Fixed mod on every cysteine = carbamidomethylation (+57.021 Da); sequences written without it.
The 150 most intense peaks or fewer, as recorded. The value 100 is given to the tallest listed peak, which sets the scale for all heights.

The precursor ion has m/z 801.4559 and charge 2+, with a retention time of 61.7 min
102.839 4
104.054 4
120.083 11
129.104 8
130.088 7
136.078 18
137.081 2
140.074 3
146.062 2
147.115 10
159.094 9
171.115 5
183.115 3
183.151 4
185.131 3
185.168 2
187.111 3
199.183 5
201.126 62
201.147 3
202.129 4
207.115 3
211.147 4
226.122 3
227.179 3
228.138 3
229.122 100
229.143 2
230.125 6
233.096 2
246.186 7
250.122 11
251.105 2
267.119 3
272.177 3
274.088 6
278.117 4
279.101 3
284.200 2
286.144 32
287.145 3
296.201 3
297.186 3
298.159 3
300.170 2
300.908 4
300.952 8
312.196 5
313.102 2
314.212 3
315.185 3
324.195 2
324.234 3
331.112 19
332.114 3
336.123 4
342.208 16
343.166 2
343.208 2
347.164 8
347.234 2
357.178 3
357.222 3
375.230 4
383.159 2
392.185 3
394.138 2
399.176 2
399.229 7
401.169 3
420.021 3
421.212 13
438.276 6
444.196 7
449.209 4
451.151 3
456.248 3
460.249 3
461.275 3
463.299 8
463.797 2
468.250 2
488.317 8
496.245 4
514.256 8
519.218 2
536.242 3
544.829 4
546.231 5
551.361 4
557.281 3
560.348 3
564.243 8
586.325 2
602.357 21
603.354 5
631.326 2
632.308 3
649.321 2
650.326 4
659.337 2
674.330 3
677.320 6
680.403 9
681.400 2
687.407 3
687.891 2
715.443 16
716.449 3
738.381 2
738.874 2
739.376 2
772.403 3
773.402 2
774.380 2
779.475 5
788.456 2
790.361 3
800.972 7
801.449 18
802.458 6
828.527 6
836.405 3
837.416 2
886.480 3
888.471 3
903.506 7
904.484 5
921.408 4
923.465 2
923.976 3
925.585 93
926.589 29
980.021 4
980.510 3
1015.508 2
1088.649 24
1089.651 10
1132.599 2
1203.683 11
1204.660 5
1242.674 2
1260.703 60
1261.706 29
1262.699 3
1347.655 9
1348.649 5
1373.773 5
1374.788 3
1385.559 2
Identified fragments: 229.122 b_2, 925.585 y_8, 201.126 a_2, 1260.703 y_11, 286.144 internal IGD, 926.589 y_8 isotope, 1261.706 y_11 isotope, 1088.649 y_9, 602.357 y_5, 136.078 imm. Y, 801.449 parent^2+, 715.443 y_6, 342.208 b_3, 1203.683 y_10, 1089.651 y_9 isotope, 147.115 y_1, 680.403 internal PIINLE, 463.299 y_8^2+, 129.104 y_1-18, 488.317 y_4, 514.256 b_5, 399.229 b_4, 130.088 y_1-17, 246.186 y_2, 438.276 internal PIIN, 230.125 b_2 isotope, 828.527 y_7, 677.320 b_6, 1373.773 y_12, 199.183 internal LI-28, 171.115 internal IG, 544.829 y_9^2+, 211.147 internal PI, 183.151 internal PI-28, 375.230 y_3, 202.129 a_2 isotope, 551.361 internal PIINL, 449.209 internal IGDY, 336.123 internal GDY, 496.245 b_5-18, 324.234 internal PII, 314.212 a_3, 279.101 internal DY, 716.449 y_6 isotope, 227.179 internal LI, 687.407 y_12^2+, 1262.699 y_11 2nd isotope, 287.145 internal IGD isotope, 1374.788 y_12 isotope, 228.138 internal IN, 357.222 y_3-18, 681.400 internal PIINLE isotope, 284.200 internal LIG, 251.105 internal DY-28, 343.208 b_3 isotope, 324.195 b_3-18, 1242.674 y_11-18, 774.380 b_7, 463.797 y_8^2+ isotope, 137.081 imm. Y isotope
Shortlist:
#1 DLIGDYPIINLEVK [near certain, 99%]
Modified residues: none
Elemental formula: C74H120N16O23
Error: +16.2 ppm
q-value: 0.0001
Protein: Knr4/Smi1-like domain-containing protein (BTBSAS_20218, A0A1D2L6H6)
Species: Brochothrix thermosphacta
Observed mass: 1600.897 Da
Residues whose order the peaks leave open: D1-L2

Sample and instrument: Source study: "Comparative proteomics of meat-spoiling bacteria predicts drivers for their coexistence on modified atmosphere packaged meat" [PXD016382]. Recorded for this sample: material: bacterial cells; medium: meat simulation medium; time: exponential growth phase. Enzyme: trypsin. Measured on Q Exactive HF-X (HCD).